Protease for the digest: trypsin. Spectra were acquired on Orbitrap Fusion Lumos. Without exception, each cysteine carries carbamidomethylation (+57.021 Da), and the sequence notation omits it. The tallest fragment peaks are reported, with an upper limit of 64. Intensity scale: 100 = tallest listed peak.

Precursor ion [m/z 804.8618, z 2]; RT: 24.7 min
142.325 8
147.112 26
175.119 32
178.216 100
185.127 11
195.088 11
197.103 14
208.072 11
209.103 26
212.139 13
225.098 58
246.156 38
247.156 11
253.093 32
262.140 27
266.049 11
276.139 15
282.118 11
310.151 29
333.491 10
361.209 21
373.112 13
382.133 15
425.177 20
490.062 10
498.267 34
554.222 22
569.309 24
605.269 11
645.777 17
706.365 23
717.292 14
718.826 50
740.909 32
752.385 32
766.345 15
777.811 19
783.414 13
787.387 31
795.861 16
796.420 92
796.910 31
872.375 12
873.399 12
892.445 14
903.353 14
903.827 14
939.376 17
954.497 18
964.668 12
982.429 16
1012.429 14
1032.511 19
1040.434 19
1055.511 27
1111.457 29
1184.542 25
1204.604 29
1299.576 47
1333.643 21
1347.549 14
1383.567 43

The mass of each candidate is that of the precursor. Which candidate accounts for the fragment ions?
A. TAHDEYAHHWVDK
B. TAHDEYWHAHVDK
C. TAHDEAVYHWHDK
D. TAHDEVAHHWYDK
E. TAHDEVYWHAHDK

Best fit: B
Matched b and y ions per candidate: 12 for A, 18 for B, 9 for C, 9 for D and 9 for E.

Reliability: 99%
Annotated peaks: 718.826 = y11^2+, 1299.576 = y10, 498.267 = y4, 310.151 = b3, 1111.457 = b9, 262.140 = y2, 1055.511 = y8, 147.112 = y1, 1184.542 = y9, 569.309 = y5, 706.365 = y6, 554.222 = b5, 361.209 = y3, 425.177 = b4, 1040.434 = b8, 795.861 = parent-H2O^2+, 382.133 = HDE internal, 903.353 = b7, 1012.429 = a8, 892.445 = y7, 717.292 = b6